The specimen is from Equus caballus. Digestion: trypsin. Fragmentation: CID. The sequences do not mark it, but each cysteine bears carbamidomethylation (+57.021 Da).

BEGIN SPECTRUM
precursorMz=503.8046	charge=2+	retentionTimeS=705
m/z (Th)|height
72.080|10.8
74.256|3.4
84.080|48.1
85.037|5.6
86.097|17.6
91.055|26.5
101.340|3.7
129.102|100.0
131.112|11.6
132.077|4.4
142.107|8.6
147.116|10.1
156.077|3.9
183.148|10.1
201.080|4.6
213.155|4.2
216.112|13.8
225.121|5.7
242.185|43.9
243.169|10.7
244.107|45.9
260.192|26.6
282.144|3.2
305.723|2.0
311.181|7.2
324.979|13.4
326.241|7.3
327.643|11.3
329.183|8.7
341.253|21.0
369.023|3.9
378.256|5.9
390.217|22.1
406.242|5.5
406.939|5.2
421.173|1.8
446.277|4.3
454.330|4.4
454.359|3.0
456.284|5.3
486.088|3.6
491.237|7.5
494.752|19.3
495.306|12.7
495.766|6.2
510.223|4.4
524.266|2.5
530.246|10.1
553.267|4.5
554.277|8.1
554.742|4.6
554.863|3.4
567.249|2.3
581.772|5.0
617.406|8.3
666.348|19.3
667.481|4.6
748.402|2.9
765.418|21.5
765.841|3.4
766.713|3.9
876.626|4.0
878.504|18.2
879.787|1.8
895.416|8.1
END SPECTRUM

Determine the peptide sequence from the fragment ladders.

The precursor m/z of 503.8046 at charge 2+ translates to a neutral mass of 1005.595 Da.

Series: y; read from: C-terminus; start: water plus a proton (19.018):
y? 553.267: +534.249 = a stretch that the mass alone does not identify
y? 666.348: +113.081 = L/I
y? 765.418: +99.070 = V
y? 878.504: +113.086 = L/I
Interval from the last y ion to the full peptide (MH+): 128.10 = K

b-ion ladder, read starting at the N-terminus, from a single proton (1.007):
b2 242.185: +241.178 = a gap consistent with K + L/I
b3 341.253: +99.068 = V
b4 454.330: +113.077 = L/I
b5 617.406: +163.076 = Y
Gap from the last b ion to MH+ - H2O: 371.19 = a stretch that the mass alone does not identify

These singly charged ions give only part of the sequence: KLVLY<gap 371.19>. L is written for L/I.

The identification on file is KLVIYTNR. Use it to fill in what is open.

TNR weighs 371.192, for the gap of 371.19.
Peptide mass: 1005.597 Da (calculated).

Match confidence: almost certain
Peak annotations: 553.267 [y4], 666.348 [y5], 765.418 [y6], 878.504 [y7], 242.185 [b2], 341.253 [b3], 454.330 [b4], 617.406 [b5], 748.402 [y6-NH3], 326.241 [int. LVI], 72.080 [immonium V], 84.080 [immonium K-NH3], 86.097 [immonium L/I]